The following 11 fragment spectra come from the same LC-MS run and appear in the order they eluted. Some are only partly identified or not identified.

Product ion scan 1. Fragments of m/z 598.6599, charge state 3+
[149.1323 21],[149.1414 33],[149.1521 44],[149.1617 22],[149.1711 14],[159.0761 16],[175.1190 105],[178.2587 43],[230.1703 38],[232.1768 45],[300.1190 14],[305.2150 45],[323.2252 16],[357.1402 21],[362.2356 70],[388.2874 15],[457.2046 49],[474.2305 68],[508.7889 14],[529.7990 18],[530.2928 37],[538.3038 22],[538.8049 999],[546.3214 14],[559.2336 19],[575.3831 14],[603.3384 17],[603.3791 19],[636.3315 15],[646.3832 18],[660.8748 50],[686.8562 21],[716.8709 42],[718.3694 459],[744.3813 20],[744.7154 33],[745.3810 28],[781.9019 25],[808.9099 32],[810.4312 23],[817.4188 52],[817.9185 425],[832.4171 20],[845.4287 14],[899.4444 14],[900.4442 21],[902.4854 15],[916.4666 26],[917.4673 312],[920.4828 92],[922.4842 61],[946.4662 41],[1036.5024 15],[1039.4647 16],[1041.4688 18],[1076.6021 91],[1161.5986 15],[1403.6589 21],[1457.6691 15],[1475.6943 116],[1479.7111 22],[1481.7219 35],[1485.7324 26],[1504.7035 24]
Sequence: [TMTpro]-GPSGDP[Oxidation]GK[TMTpro]P[Oxidation]GER (0.70)
Neutral mass: 1792.958 Da
Fragment assignments: [(175.1190, "y1"), (300.1190, "int. P[Oxidation]GE"), (305.2150, "intact tag"), (357.1402, "int. PSGD"), (362.2356, "b1"), (457.2046, "y4-NH3"), (474.2305, "y4"), (529.7990, "y7-H2O 2+"), (530.2928, "y7-NH3 2+"), (538.8049, "y7 2+"), (546.3214, "b3"), (603.3384, "b4"), (603.3791, "int. P[Oxidation]GK[TMTpro]"), (660.8748, "b8 2+"), (716.8709, "y11 2+"), (718.3694, "b5"), (810.4312, "b11 2+"), (902.4854, "int. P[Oxidation]GK[TMTpro]P[Oxidation]GE"), (1076.6021, "y7")]

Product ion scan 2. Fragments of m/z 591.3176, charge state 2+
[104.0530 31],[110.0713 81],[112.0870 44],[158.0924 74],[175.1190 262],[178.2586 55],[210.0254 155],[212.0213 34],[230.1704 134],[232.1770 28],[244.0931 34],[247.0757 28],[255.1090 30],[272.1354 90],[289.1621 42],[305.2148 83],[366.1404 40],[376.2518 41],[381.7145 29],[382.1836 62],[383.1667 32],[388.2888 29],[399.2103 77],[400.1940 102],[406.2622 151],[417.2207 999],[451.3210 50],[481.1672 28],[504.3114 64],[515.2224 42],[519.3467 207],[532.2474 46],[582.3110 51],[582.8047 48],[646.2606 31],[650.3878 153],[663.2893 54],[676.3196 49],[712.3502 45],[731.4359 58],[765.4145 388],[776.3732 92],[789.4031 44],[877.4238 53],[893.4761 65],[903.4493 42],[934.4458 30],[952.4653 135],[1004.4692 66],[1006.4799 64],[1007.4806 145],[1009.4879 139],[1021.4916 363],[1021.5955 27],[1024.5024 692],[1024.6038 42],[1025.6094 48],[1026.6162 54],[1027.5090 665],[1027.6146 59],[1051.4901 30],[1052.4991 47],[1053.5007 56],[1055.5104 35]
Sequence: [TMTpro]-TIMDQNR (0.99)
Modifications: a TMTpro tag on the N-terminus
Calculated monoisotopic mass: 1180.6195 Da
Bonds covered: 6 of 6
Neutral mass: 1180.621 Da
Cleavage: one end was not made by the enzyme
Fragment assignments: [(104.0530, "immonium M"), (112.0870, "immonium R-NH3"), (158.0924, "y1-NH3"), (175.1190, "y1"), (244.0931, "int. DQ"), (247.0757, "int. MD"), (272.1354, "y2-NH3"), (289.1621, "y2"), (305.2148, "intact tag"), (399.2103, "y3-H2O"), (400.1940, "y3-NH3"), (406.2622, "b1"), (417.2207, "y3"), (515.2224, "y4-NH3"), (519.3467, "b2"), (532.2474, "y4"), (582.3110, "p-H2O 2+"), (582.8047, "p-NH3 2+"), (646.2606, "y5-NH3"), (650.3878, "b3"), (663.2893, "y5"), (765.4145, "b4"), (776.3732, "y6"), (893.4761, "b5")]

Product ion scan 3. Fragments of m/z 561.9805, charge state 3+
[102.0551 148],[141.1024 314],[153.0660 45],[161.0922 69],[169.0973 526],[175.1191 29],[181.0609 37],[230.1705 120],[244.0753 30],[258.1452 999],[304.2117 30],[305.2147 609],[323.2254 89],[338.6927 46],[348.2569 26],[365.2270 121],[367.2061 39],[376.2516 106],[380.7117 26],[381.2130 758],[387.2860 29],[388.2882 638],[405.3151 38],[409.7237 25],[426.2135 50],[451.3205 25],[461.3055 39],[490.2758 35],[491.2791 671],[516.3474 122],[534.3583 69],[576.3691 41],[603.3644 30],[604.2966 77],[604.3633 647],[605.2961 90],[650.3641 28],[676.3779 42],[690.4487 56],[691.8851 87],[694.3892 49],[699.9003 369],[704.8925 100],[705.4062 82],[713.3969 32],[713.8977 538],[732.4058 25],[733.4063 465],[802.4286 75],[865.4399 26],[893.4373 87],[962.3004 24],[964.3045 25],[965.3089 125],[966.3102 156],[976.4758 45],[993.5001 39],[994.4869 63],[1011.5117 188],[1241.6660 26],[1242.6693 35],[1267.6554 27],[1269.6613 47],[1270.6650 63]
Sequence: [TMTpro]-ADLEC[Carbamidomethyl]TK[TMTpro]PAA (0.99)
Modifications: a TMTpro tag on the N-terminus, carbamidomethylation on C5 and a TMTpro tag on K7
Calculated monoisotopic mass: 1682.9159 Da
Bonds covered: 8 of 9
Source protein: Complement C3 (C3, P01027)
Protein's organism: Mus musculus
Neutral mass: 1682.920 Da
Cleavage: one end was not made by the enzyme
Fragment assignments: [(102.0551, "immonium E"), (141.1024, "int. PA-CO"), (161.0922, "y2"), (169.0973, "int. PA"), (258.1452, "y3"), (305.2147, "intact tag"), (348.2569, "a1"), (376.2516, "b1"), (491.2791, "b2"), (516.3474, "int. TK[TMTpro]-H2O"), (534.3583, "int. TK[TMTpro]"), (576.3691, "a3"), (604.3633, "b3"), (676.3779, "int. C[Carbamidomethyl]TK[TMTpro]-H2O"), (690.4487, "y4"), (694.3892, "int. C[Carbamidomethyl]TK[TMTpro]"), (704.8925, "b7-H2O 2+"), (705.4062, "a4"), (713.8977, "b7 2+"), (733.4063, "b4"), (865.4399, "a5"), (893.4373, "b5"), (976.4758, "b6-H2O"), (994.4869, "b6")]

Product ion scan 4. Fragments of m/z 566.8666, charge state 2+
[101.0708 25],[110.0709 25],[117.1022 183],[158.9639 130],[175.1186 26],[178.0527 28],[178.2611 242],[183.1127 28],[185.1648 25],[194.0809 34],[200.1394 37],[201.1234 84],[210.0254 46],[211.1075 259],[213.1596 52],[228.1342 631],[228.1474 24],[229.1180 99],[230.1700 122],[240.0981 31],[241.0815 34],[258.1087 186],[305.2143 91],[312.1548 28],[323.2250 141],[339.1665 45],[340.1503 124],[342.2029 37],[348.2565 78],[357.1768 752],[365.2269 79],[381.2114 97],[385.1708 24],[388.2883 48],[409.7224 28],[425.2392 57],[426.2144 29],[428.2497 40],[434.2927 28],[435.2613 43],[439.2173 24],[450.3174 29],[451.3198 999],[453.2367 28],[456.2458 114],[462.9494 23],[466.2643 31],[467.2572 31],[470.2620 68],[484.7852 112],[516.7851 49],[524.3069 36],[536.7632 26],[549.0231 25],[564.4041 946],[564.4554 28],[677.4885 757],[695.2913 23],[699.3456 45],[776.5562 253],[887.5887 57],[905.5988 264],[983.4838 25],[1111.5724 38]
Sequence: VQEVLLK[TMTpro] (0.99)
Modifications: a TMTpro tag on K7
Calculated monoisotopic mass: 1131.7188 Da
Bonds covered: 5 of 6
Source protein: Hypoxia up-regulated protein 1 (Hyou1, Q9JKR6)
Protein's organism: Mus musculus
Neutral mass: 1131.719 Da
Fragment assignments: [(101.0708, "immonium Q"), (185.1648, "int. VL-CO"), (200.1394, "a2"), (201.1234, "int. EV-CO"), (211.1075, "b2-NH3"), (213.1596, "int. VL"), (228.1342, "b2"), (229.1180, "int. EV"), (240.0981, "int. QE-H2O"), (258.1087, "int. QE"), (305.2143, "intact tag"), (339.1665, "b3-H2O"), (340.1503, "b3-NH3"), (342.2029, "int. EVL"), (357.1768, "b3"), (428.2497, "a4"), (434.2927, "y1-NH3"), (439.2173, "b4-NH3"), (451.3198, "y1"), (456.2458, "b4"), (470.2620, "int. QEVL"), (564.4041, "y2"), (677.4885, "y3"), (776.5562, "y4"), (887.5887, "y5-H2O"), (905.5988, "y5")]

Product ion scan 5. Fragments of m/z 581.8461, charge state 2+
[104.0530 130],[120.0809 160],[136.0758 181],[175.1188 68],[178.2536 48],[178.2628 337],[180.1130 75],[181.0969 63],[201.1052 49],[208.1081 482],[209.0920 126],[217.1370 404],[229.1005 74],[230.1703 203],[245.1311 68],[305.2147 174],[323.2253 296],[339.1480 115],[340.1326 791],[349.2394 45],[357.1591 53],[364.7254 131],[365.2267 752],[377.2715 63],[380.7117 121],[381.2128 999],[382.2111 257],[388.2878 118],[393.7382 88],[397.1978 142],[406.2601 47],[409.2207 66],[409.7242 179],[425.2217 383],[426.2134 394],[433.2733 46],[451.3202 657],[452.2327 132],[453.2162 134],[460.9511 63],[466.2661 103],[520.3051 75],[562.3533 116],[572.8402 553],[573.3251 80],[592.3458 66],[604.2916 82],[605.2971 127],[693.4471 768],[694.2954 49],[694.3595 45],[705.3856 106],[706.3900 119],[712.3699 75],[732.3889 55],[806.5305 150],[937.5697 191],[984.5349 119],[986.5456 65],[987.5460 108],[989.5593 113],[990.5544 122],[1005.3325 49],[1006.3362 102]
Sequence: QPMILEK[TMTpro] (0.95)
Modifications: a TMTpro tag on K7
Calculated monoisotopic mass: 1161.6752 Da
Bonds covered: 4 of 6
Source protein: Elongation factor Tu, mitochondrial (Tufm, Q8BFR5)
Protein's organism: Mus musculus
Neutral mass: 1161.678 Da
Fragment assignments: [(104.0530, "immonium M"), (208.1081, "b2-H2O"), (209.0920, "b2-NH3"), (305.2147, "intact tag"), (339.1480, "b3-H2O"), (340.1326, "b3-NH3"), (357.1591, "b3"), (451.3202, "y1"), (452.2327, "b4-H2O"), (453.2162, "b4-NH3"), (562.3533, "y2-H2O"), (572.8402, "p-H2O 2+"), (693.4471, "y3"), (694.3595, "b6-H2O"), (712.3699, "b6"), (806.5305, "y4"), (937.5697, "y5")]

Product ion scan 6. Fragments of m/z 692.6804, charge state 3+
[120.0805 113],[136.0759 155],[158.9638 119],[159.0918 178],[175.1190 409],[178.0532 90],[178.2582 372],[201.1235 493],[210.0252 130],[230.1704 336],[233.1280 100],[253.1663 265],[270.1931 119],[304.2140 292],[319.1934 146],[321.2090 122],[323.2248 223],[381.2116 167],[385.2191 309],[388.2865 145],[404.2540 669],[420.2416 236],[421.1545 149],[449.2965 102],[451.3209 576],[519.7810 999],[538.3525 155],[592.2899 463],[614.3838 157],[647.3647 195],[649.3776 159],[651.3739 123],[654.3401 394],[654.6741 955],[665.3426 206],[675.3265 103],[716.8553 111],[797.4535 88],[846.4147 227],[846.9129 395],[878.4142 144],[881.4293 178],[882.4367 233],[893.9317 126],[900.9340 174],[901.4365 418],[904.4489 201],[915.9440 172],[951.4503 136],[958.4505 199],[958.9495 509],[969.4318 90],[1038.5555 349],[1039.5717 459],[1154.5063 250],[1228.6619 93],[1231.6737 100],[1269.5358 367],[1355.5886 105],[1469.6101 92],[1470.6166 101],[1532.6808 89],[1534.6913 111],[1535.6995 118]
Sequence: DIRPYC[Carbamidomethyl]YWDAEK[TMTpro]R (0.30)
Neutral mass: 2075.019 Da
Fragment assignments: [(136.0759, "immonium Y"), (159.0918, "immonium W"), (175.1190, "y1"), (201.1235, "a2"), (233.1280, "b4-NH3 2+"), (304.2140, "y2 2+"), (385.2191, "b3"), (404.2540, "y4 2+"), (421.1545, "int. PYC[Carbamidomethyl]"), (654.3401, "y12 3+"), (846.4147, "y10 2+"), (846.9129, "y10 2+ isotope"), (915.9440, "y11-NH3 2+"), (1154.5063, "b8"), (1269.5358, "b9"), (1469.6101, "b11"), (1470.6166, "b11 isotope")]

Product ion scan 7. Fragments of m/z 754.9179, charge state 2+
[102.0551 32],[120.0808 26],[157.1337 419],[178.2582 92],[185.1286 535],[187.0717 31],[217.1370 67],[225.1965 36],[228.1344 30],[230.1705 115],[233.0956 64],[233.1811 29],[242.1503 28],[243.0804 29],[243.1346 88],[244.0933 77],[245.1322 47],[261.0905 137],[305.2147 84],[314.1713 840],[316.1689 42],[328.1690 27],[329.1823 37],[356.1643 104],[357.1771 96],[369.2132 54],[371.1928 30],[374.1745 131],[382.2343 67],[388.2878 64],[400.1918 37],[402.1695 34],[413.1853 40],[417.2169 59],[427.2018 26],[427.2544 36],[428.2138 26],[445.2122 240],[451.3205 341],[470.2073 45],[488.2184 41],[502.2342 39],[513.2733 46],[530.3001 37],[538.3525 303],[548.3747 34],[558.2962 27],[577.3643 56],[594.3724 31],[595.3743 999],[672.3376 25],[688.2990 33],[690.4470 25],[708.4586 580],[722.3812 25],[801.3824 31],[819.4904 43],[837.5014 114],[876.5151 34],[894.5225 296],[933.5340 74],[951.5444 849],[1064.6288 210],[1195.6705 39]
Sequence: AIEMLGGELGSK[TMTpro] (0.99)
Modifications: a TMTpro tag on K12
Calculated monoisotopic mass: 1507.8241 Da
Bonds covered: 10 of 11
Source protein: Fumarate hydratase, mitochondrial (Fh, P97807)
Protein's organism: Mus musculus
Neutral mass: 1507.821 Da
Fragment assignments: [(102.0551, "immonium E"), (157.1337, "a2"), (185.1286, "b2"), (187.0717, "int. GE"), (217.1370, "int. ML-CO"), (228.1344, "int. LGG"), (233.0956, "int. EM-CO"), (243.0804, "int. EM-H2O"), (243.1346, "int. IE"), (244.0933, "int. GGE"), (245.1322, "int. ML"), (261.0905, "int. EM"), (305.2147, "intact tag"), (314.1713, "b3"), (356.1643, "int. IEM-H2O"), (357.1771, "int. LGGE"), (374.1745, "int. IEM"), (417.2169, "a4"), (427.2018, "b4-H2O"), (445.2122, "b4"), (451.3205, "y1"), (530.3001, "a5"), (538.3525, "y2"), (558.2962, "b5"), (577.3643, "y3-H2O"), (595.3743, "y3"), (672.3376, "b7"), (690.4470, "y4-H2O"), (708.4586, "y4"), (801.3824, "b8"), (819.4904, "y5-H2O"), (837.5014, "y5"), (876.5151, "y6-H2O"), (894.5225, "y6"), (933.5340, "y7-H2O"), (951.5444, "y7"), (1064.6288, "y8"), (1195.6705, "y9")]

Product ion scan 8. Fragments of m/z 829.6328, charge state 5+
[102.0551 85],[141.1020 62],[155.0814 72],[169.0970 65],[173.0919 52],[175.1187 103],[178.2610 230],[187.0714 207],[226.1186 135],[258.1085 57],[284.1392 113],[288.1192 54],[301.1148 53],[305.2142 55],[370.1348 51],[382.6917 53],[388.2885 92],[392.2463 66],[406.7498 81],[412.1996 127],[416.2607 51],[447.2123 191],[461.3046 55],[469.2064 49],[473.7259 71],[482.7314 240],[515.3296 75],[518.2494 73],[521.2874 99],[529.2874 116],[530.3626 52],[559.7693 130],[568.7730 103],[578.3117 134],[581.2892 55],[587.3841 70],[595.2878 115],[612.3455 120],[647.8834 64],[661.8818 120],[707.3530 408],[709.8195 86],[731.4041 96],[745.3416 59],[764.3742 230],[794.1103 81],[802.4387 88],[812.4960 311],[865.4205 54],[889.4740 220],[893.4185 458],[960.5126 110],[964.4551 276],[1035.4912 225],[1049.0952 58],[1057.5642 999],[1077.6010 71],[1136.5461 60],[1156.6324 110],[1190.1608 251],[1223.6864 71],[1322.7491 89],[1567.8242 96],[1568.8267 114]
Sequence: [TMTpro]-SEGEGEAATADGGAASVPGAGPK[TMTpro]PWQVPASASEVQIR at M+1 (0.99)
Modifications: a TMTpro tag on the N-terminus and a TMTpro tag on K23
Calculated monoisotopic mass: 4142.1166 Da
Bonds covered: 22 of 36
Source protein: BRISC and BRCA1-A complex member 1 (Babam1, Q3UI43)
Protein's organism: Mus musculus
Neutral mass: 4143.128 Da (M+1 peak)
Fragment assignments: [(102.0551, "immonium E"), (141.1020, "int. PA-CO"), (155.0814, "int. PG"), (169.0970, "int. PA"), (173.0919, "int. AT"), (175.1187, "y1"), (187.0714, "int. EG"), (226.1186, "int. PGA"), (258.1085, "int. GEA"), (284.1392, "int. PW"), (288.1192, "int. TAD"), (301.1148, "int. ADGG"), (305.2142, "intact tag"), (392.2463, "b1"), (412.1996, "int. PWQ"), (416.2607, "y3"), (515.3296, "y4"), (521.2874, "b2"), (529.2874, "y10 2+"), (530.3626, "int. PK[TMTpro]"), (578.3117, "b3"), (587.3841, "int. GPK[TMTpro]"), (707.3530, "b4"), (731.4041, "y6"), (764.3742, "b5"), (802.4387, "y7"), (812.4960, "int. PGAGPK[TMTpro]"), (865.4205, "a6"), (889.4740, "y8"), (893.4185, "b6"), (960.5126, "y9"), (964.4551, "b7"), (1035.4912, "b8"), (1049.0952, "y16 2+"), (1057.5642, "y10"), (1077.6010, "y17 2+"), (1136.5461, "b9"), (1156.6324, "y11"), (1190.1608, "y20 2+"), (1567.8242, "y14"), (1568.8267, "y14 isotope")]

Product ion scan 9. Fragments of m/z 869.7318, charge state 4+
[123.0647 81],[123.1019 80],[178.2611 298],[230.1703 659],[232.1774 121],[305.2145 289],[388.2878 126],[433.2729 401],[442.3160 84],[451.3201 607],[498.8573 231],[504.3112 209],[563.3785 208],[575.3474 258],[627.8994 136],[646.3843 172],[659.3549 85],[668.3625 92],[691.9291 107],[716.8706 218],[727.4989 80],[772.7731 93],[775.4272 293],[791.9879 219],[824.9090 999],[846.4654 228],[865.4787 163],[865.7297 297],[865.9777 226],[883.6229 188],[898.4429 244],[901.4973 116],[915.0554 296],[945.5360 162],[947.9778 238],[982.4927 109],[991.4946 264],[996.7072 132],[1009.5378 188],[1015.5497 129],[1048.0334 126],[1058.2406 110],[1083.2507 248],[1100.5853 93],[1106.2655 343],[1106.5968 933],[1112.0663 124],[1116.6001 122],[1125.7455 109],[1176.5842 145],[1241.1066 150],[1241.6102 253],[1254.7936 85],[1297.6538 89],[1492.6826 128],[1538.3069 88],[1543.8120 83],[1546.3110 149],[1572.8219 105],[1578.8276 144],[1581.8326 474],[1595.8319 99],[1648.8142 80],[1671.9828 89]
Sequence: [TMTpro]-VGQTAFD[Dehydrated]VADEDILGYLEELQK[TMTpro]K[TMTpro] (0.10) / [TMTpro]-VGQTAFDVAD[Dehydrated]EDILGYLEELQK[TMTpro]K[TMTpro] (0.10) / [TMTpro]-VGQTAFDVADED[Dehydrated]ILGYLEELQK[TMTpro]K[TMTpro] (0.10) / [TMTpro]-VGQT[Dehydrated]AFDVADEDILGYLEELQK[TMTpro]K[TMTpro] (0.05)
These differ only in where the modification sits.
Neutral mass: 3474.898 Da
Fragment assignments for the leading candidate: [(305.2145, "intact tag"), (442.3160, "y2 2+"), (451.3201, "y1"), (691.9291, "y6 2+"), (865.4787, "p-NH3 4+"), (865.7297, "p-NH3 4+ isotope"), (865.9777, "p-NH3 4+ 2nd isotope"), (883.6229, "y2"), (915.0554, "y10 2+")]

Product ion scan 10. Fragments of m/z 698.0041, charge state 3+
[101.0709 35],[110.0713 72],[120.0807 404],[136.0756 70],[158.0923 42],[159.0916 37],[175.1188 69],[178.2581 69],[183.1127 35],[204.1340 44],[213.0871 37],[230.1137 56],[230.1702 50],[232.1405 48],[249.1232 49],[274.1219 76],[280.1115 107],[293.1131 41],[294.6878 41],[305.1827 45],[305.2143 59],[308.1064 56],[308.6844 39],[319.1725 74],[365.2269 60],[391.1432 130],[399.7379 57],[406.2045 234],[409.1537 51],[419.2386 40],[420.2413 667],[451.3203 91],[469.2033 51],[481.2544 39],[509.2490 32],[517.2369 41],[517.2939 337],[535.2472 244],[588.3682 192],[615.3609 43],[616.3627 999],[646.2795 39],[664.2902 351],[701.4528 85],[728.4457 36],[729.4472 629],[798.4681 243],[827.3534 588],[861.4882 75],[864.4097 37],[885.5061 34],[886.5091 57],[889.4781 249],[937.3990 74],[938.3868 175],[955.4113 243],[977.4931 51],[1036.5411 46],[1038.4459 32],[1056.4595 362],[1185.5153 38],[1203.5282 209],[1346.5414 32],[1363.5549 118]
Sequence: [TMTpro]-DPVLC[Carbamidomethyl]FTQYEESSGR (0.99)
Modifications: a TMTpro tag on the N-terminus and carbamidomethylation on C5
Calculated monoisotopic mass: 2090.9904 Da
Bonds covered: 14 of 14
Source protein: Properdin (Cfp, P11680)
Protein's organism: Mus musculus
Neutral mass: 2090.990 Da
Cleavage: one end was not made by the enzyme
Fragment assignments: [(101.0709, "immonium Q"), (120.0807, "immonium F"), (136.0756, "immonium Y"), (158.0923, "y1-NH3"), (175.1188, "y1"), (230.1137, "int. TQ"), (232.1405, "y2"), (249.1232, "int. FT"), (274.1219, "int. LC[Carbamidomethyl]"), (280.1115, "int. C[Carbamidomethyl]F-CO"), (293.1131, "int. YE"), (305.2143, "intact tag"), (308.1064, "int. C[Carbamidomethyl]F"), (319.1725, "y3"), (391.1432, "int. C[Carbamidomethyl]FT-H2O"), (406.2045, "y4"), (409.1537, "int. C[Carbamidomethyl]FT"), (420.2413, "b1"), (469.2033, "y8-H2O 2+"), (517.2369, "y5-H2O"), (517.2939, "b2"), (535.2472, "y5"), (588.3682, "a3"), (616.3627, "b3"), (646.2795, "y6-H2O"), (664.2902, "y6"), (701.4528, "a4"), (729.4472, "b4"), (827.3534, "y7"), (861.4882, "a5"), (889.4781, "b5"), (937.3990, "y8-H2O"), (938.3868, "y8-NH3"), (955.4113, "y8"), (1036.5411, "b6"), (1038.4459, "y9-H2O"), (1056.4595, "y9"), (1185.5153, "y10-H2O"), (1203.5282, "y10"), (1346.5414, "y11-NH3"), (1363.5549, "y11")]

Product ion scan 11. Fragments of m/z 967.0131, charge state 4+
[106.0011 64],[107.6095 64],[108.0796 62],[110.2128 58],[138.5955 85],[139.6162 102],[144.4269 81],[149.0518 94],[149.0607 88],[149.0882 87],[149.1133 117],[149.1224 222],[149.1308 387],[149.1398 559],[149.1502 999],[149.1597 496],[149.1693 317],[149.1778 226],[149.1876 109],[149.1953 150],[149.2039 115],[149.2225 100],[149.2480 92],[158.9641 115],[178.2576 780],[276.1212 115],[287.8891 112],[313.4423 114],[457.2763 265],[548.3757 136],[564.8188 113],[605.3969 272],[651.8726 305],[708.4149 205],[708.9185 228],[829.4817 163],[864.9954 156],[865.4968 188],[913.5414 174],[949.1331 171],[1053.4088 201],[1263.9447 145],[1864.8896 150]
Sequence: [TMTpro]-RVSGDGALELILEAAVPPDTPEGDEDPPNPGK[TMTpro] at M+1 (0.60)
Neutral mass: 3864.023 Da (M+1 peak)
Fragment assignments: [(457.2763, "y6 2+"), (605.3969, "y3"), (651.8726, "b10 2+"), (708.4149, "b11 2+"), (708.9185, "b11 2+ isotope"), (829.4817, "b13 2+"), (864.9954, "b14 2+"), (865.4968, "b14 2+ isotope"), (913.5414, "y6")]

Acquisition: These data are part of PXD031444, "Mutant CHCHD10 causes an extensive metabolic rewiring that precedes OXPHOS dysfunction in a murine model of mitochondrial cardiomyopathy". organism=Mus musculus. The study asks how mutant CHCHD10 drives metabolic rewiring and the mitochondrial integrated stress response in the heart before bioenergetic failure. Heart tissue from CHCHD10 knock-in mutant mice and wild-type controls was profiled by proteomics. The digesting enzyme was trypsin. Fragmentation: HCD; instrument: Orbitrap Fusion Lumos.